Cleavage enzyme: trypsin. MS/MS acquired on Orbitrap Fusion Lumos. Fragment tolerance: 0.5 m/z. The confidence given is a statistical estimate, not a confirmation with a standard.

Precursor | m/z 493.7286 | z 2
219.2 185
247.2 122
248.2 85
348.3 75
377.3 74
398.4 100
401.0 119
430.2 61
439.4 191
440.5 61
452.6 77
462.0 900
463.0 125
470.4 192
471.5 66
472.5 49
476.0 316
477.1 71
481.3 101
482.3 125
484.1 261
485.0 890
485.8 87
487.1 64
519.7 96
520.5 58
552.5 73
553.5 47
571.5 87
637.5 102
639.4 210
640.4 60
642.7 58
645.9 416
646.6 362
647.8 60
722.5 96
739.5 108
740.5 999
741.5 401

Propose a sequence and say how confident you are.
1. M(+15.99)VTFDETK (high, 98%)

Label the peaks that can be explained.
y3	377.3
y5	639.4
y6	740.5
b2	247.2
b3	348.3
b6	739.5
a2	219.2
p-H2O^2+	485.0
y5 iso1	640.4
y6 iso1	741.5

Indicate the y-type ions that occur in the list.
y3, y5 and y6.

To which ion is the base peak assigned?
Ion y6 is the peak at m/z 740.5: the last 6 residues (TFDETK), charge 1+.

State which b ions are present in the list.
b2, b3 and b6.

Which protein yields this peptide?
Uncharacterized protein (SELMODRAFT_169127, D8R8Q8), residues 192 to 199 (other genes whose proteins hold it: 1).